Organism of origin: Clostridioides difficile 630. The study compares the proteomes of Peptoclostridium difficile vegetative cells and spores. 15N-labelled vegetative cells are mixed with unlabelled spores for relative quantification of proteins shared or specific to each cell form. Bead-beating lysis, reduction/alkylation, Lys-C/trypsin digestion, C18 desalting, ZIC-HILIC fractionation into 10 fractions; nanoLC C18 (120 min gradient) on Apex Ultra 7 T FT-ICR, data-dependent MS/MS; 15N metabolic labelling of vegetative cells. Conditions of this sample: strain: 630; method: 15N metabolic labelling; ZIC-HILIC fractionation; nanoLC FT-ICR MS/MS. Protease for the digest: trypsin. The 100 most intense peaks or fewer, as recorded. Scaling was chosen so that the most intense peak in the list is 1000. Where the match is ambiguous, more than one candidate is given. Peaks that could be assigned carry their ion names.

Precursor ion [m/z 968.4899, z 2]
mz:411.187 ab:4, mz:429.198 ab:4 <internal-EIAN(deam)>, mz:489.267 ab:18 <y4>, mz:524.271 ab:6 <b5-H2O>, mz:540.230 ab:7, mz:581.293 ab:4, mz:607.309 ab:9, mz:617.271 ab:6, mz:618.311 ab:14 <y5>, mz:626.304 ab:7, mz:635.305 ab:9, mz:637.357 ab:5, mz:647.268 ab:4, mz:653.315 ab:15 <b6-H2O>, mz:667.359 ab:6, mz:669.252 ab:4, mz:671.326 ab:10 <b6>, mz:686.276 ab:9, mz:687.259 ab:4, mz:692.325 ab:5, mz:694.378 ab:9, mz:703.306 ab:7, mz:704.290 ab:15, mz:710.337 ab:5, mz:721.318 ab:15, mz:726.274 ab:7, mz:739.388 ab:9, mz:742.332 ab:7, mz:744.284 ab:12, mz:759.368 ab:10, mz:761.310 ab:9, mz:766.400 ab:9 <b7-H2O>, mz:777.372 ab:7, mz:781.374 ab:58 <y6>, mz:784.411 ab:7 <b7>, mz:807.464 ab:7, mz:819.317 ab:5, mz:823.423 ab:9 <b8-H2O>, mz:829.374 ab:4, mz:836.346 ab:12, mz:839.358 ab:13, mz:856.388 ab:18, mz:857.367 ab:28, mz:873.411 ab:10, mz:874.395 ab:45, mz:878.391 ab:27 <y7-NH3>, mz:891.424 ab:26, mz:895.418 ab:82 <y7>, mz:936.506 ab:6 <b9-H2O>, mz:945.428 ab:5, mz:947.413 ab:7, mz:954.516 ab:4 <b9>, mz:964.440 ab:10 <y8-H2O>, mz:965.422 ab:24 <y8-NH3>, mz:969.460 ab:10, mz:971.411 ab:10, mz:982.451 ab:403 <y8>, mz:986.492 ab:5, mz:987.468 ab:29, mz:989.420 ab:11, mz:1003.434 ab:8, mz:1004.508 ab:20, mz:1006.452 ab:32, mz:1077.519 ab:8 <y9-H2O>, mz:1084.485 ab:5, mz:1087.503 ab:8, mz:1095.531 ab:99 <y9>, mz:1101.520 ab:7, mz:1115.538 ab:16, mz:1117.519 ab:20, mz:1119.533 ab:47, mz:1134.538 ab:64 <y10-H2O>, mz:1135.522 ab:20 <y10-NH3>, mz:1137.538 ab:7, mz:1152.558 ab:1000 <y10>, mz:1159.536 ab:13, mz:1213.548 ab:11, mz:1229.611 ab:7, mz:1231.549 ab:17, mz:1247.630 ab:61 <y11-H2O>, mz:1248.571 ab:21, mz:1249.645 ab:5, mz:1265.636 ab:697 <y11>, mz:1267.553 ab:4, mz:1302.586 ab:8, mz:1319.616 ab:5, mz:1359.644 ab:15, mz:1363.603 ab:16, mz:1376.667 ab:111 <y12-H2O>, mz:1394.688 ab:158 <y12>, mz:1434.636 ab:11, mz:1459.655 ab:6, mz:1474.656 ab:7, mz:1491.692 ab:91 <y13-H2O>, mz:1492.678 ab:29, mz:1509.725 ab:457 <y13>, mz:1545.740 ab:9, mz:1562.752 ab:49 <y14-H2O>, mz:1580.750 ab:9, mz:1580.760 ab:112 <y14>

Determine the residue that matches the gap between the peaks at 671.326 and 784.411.
Peak-to-peak difference 113.085; matches leucine or isoleucine (L/I), residue mass 113.084.

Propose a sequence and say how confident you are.
LEIAN(deam)EIGLSNYENIDK
Chance of being right: 98%
Runners-up: none found